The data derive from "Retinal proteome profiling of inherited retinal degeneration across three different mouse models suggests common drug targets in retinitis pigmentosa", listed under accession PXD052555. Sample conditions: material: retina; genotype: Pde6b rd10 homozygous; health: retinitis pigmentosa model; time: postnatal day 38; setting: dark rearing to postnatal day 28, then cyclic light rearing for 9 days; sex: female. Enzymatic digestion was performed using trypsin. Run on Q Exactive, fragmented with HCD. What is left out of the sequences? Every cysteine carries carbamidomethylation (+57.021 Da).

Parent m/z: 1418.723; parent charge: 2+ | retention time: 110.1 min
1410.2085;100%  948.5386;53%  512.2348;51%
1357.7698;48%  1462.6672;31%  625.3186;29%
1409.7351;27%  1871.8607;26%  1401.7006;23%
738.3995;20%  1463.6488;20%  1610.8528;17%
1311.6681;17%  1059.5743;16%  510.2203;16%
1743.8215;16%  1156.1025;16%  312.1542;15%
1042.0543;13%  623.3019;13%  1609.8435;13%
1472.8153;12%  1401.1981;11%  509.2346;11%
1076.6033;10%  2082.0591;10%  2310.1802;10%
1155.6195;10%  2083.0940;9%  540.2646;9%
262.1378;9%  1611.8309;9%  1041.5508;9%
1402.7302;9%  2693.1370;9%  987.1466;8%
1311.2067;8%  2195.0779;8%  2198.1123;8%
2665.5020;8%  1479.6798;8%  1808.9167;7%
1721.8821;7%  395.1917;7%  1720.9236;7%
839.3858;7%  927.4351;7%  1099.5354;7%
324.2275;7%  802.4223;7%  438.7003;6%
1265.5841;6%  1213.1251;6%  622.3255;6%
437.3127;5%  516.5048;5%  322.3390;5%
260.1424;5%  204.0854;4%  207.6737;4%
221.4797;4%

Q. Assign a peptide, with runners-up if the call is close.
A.
#1 QSPVDIDTATAQHDPALQPLLISYDK | 0.99

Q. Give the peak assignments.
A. 262.1378 -> y2, 512.2348 -> y4, 625.3186 -> y5, 738.3995 -> y6, 948.5386 -> y8, 1076.6033 -> y9, 1357.7698 -> y12, 1472.8153 -> y13, 1609.8435 -> y14, 2082.0591 -> y19, 1041.5508 -> y19++, 2310.1802 -> y21, 1155.6195 -> y21++, 1213.1251 -> y22++, 927.4351 -> b9, 1099.5354 -> b11, 1479.6798 -> b14, 1059.5743 -> y9-NH3, 1720.9236 -> y15-NH3, 395.1917 -> b4-NH3, 509.2346 -> b5-H2O, 510.2203 -> b5-NH3, 622.3255 -> b6-H2O, 623.3019 -> b6-NH3, 839.3858 -> b8-NH3, 1462.6672 -> b14-NH3, 1743.8215 -> b17-NH3, 1871.8607 -> b18-NH3, 2195.0779 -> b21-NH3, 1409.7351 -> precursor-H2O++, 1410.2085 -> precursor-NH3++, 312.1542 -> internal PVD, 324.2275 -> internal PLL, 437.3127 -> internal PLLI, 540.2646 -> internal PVDID, 1042.0543 -> y19++ M+1, 1610.8528 -> y14 M+1

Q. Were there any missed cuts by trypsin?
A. Zero.